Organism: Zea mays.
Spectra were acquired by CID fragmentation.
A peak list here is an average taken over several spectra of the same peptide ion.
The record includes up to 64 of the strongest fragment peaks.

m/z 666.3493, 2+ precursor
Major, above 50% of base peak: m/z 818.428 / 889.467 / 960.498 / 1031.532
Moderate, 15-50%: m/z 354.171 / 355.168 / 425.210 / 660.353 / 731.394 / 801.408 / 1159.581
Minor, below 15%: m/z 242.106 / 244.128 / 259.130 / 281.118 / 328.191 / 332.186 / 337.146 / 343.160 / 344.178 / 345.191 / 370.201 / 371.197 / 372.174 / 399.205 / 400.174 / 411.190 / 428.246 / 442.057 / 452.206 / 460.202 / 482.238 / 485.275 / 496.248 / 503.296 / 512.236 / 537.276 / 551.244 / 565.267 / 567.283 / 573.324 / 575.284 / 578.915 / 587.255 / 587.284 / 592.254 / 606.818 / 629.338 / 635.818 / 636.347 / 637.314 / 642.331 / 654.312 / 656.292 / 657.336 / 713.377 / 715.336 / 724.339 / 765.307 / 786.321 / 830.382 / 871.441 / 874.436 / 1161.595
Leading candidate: TAGAAAASASAGLNAK 0.99
PTMs: none | Chemical formula: C54H94N18O21 | Calculated mass: 1330.6841 Da | Explained intensity: 69% | Stretches of unproven order: T1-A2, G3-A4, G12-L13, N14-K16
Labelled peaks:
m/z 332.186: y3
m/z 354.171: b5-H2O
m/z 372.174: b5
m/z 425.210: b6-H2O
m/z 428.246: y4-NH3
m/z 485.275: y5-NH3
m/z 496.248: b7-H2O
m/z 573.324: y6
m/z 606.818: y15-H2O++
m/z 642.331: y7-H2O
m/z 654.312: b9-H2O
m/z 657.336: precursor-H2O++
m/z 660.353: y7
m/z 713.377: y8-H2O
m/z 731.394: y8
m/z 801.408: y9-NH3
m/z 818.428: y9
m/z 830.382: b11
m/z 871.441: y10-H2O
m/z 889.467: y10
m/z 960.498: y11
m/z 1031.532: y12
m/z 1159.581: y14